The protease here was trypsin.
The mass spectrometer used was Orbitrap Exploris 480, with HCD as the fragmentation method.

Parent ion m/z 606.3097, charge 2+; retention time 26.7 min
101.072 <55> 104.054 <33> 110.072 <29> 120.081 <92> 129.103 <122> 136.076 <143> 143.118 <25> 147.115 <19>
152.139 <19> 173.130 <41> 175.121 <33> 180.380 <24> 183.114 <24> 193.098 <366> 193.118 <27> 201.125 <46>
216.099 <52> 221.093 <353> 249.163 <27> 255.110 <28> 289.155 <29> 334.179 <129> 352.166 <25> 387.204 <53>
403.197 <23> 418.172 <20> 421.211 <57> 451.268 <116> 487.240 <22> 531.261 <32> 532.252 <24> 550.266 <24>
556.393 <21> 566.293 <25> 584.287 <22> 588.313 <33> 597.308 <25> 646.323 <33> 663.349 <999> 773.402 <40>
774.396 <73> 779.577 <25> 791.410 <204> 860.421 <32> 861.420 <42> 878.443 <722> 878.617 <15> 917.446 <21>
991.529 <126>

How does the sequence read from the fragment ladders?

Neutral precursor mass: 1210.605 Da, from m/z 606.3097 at charge 2+.

Reading from the C-terminal end, the y series starts at water plus a proton (19.018):
y ion 451.268: +432.250 = a stretch that the mass alone does not identify
y ion 566.293: +115.025 = D
y ion 663.349: +97.056 = P
y ion 791.410: +128.061 = Q
y ion 878.443: +87.033 = S
y ion 991.529: +113.086 = L/I
How far from the last y ion to MH+? 220.08 = possibly G + Y (order not shown)

Reading the b ions from the N-terminus, with a proton (1.007) as the start:
b2 221.093: +220.086 = possibly G + Y (order not shown)
b3 334.179: +113.086 = L/I
b4 421.211: +87.032 = S
b6 646.323: +225.112 = possibly P + Q (order not shown)
b8 917.446: +271.123 = possibly D + R (order not shown)
Beyond the last b ion, up to the whole peptide (MH+, less water): 276.16 = possibly L/I + Y (order not shown)

Given the precursor mass, the b ion at 917.446 and the y ion at 451.268 break bonds that are 156.09 apart: R

These singly charged ions give only part of the sequence: (220.086 Da)LSQPDR(276.16 Da). Read L as L or I.

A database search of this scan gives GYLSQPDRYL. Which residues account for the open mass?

GY weighs 220.085, for the gap of 220.086.
YL weighs 276.147, for the gap of 276.16.
Calculated mass 1210.598 Da; observed 1210.605 Da.

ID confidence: secure, 99%
Peak assignments: {"imm(Q)": 101.072, "imm(Y)": 136.076, "int LS-CO": 173.130, "int LS-H2O": 183.114, "a2": 193.098, "int LS": 201.125, "int SQ": 216.099, "b2": 221.093, "b3": 334.179, "y6-H2O++": 387.204, "b4-H2O": 403.197, "b4": 421.211, "y3": 451.268, "b5-H2O": 531.261, "b9-NH3++": 532.252, "y4": 566.293, "precursor-H2O++": 597.308, "b6": 646.323, "y5": 663.349, "y6-H2O": 773.402, "y6": 791.410, "y7-NH3": 861.420, "y7": 878.443, "b8": 917.446, "y8": 991.529}